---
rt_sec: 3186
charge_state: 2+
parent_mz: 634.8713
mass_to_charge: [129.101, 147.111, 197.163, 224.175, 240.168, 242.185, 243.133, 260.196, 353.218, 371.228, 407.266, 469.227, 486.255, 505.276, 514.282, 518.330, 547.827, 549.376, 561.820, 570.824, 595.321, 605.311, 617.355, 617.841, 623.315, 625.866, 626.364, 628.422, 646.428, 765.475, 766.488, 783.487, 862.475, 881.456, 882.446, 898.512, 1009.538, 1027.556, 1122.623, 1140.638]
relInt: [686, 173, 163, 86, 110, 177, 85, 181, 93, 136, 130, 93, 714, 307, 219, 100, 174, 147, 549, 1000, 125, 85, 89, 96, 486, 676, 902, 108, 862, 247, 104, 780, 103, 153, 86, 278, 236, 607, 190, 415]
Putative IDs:
* KLEDHPK(+14.02)FLK, probability 90%
Monoisotopic mass: 1267.7289 Da; Mass error: -0.6 ppm; Bonds covered: 9 of 9; Residues whose order the peaks leave open: none
Assignments: 570.82 is y9++ | 626.36 is parent-NH3++ | 646.43 is y5 | 783.49 is y6 | 486.26 is b4 | 129.10 is y1-H2O | 625.87 is parent-H2O++ | 1027.56 is y8 | 561.82 is b9++ | 623.32 is b5 | 1140.64 is y9 | 505.28 is b8++ | 898.51 is y7 | 1009.54 is b8 | 514.28 is y8++ | 1122.62 is b9 | 260.20 is y2 | 242.19 is b2 | 147.11 is y1 | 549.38 is y4 | 371.23 is b3 | 407.27 is y3 | 595.32 is a5 | 240.17 is int PK(+14.02) | 862.48 is b7 | 469.23 is b4-NH3 | 353.22 is b3-H2O | 224.18 is b2-H2O | 243.13 is int LE | 605.31 is b5-H2O

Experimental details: The digestion used trypsin. These are HCD spectra.